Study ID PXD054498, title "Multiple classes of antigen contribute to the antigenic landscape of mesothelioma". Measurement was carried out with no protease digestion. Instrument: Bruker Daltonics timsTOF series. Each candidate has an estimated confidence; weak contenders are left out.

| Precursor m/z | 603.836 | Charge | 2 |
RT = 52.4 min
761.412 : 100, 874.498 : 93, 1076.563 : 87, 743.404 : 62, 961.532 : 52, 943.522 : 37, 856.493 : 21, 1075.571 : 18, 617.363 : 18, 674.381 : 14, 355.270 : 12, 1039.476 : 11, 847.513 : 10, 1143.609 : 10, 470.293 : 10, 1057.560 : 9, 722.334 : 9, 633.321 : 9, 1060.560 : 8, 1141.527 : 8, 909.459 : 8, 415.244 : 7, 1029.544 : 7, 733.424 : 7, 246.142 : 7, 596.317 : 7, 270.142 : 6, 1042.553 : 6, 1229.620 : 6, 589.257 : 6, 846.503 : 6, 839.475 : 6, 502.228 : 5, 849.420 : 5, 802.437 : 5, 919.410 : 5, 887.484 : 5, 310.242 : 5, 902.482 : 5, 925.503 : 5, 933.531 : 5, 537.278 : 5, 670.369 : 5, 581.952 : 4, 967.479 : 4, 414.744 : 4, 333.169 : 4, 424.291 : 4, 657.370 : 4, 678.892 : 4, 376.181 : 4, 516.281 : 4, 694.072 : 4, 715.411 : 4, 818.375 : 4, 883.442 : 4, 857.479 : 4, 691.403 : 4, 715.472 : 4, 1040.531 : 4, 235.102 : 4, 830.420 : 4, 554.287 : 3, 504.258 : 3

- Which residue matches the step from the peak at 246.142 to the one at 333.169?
  Subtraction gives 87.027, which matches the residue mass of serine (S) (87.032).

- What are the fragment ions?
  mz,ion
246.142,y2
333.169,y3
355.270,b3
470.293,b4
617.363,b5
674.381,b6
761.412,b7
874.498,b8
961.532,b9
1075.571,b10
1060.560,y10-H2O
743.404,b7-H2O
856.493,b8-H2O
857.479,b8-NH3
943.522,b9-H2O
1057.560,b10-H2O
733.424,a7
846.503,a8
933.531,a9
376.181,int. LDF

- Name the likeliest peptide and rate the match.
  KLLDFGSLSNL
Match confidence: secure, 99%

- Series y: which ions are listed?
  y2 and y3.

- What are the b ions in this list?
  b3, b4, b5, b6, b7, b8, b9 and b10.

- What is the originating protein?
  Small ribosomal subunit protein eS17 (RPS17, P08708), residues 107 to 117.